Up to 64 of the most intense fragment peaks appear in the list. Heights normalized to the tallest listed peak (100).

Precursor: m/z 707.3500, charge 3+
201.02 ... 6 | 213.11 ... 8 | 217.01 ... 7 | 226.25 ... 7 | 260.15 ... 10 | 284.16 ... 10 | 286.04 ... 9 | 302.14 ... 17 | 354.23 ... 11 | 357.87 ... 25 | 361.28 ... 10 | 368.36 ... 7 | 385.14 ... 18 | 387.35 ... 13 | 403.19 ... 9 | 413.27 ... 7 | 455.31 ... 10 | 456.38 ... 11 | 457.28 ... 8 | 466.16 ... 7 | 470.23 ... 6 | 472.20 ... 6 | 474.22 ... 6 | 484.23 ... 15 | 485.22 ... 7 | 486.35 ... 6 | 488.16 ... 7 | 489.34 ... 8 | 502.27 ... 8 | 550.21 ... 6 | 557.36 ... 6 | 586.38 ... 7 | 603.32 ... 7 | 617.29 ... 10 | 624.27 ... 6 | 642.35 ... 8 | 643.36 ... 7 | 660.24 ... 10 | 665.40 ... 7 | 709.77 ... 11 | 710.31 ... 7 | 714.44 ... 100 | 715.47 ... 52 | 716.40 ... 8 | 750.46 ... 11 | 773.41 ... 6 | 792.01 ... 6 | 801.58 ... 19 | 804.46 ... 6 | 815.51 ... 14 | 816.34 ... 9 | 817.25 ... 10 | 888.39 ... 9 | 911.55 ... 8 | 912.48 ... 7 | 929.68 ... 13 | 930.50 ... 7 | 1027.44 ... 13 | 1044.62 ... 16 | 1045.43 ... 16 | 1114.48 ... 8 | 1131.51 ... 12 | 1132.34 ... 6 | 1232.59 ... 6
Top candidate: TAETVTGIDTSDNTPQQTIK, firm, 99%
Mods: none
Elemental formula: C87H146N24O37
Calculated mass: 2119.0281 Da
Precursor error: +0.0 ppm
Intensity explained: 65%
Cleavages seen: 16 of 19
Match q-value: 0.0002
Neutral mass: 2119.028 Da
Termini: one end was not made by the enzyme
Assignments: 260.15 (y2), 284.16 (b3-H2O), 302.14 (b3), 357.87 (y6++), 361.28 (y3), 385.14 (b4-H2O), 387.35 (b8++), 403.19 (b4), 472.20 (y4-NH3), 474.22 (a5), 484.23 (b5-H2O), 489.34 (y4), 502.27 (b5), 557.36 (y10-H2O++), 603.32 (b6), 617.29 (y5), 642.35 (b7-H2O), 660.24 (b7), 665.40 (y12-H2O++), 714.44 (y6), 715.47 (y6 isotope), 750.46 (y14-H2O++), 773.41 (b8), 815.51 (y7), 888.39 (b9), 911.55 (y8-H2O), 929.68 (y8), 930.50 (y8 isotope), 1027.44 (y9-NH3), 1044.62 (y9), 1131.51 (y10), 1132.34 (y10 isotope), 1232.59 (y11)

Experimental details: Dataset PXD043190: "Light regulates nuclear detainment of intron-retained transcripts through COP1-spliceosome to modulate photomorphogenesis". The origin of the sample is Arabidopsis thaliana. Conditions of this sample: genotype: DCS6 overexpression (YFP tag); treatment: immunoprecipitation bait DCS6 (YFP tag). For digestion, trypsin was used. MS2 spectra: HCD, acquired on Orbitrap Fusion. Fragment masses are of low resolution, good to about 0.5 m/z.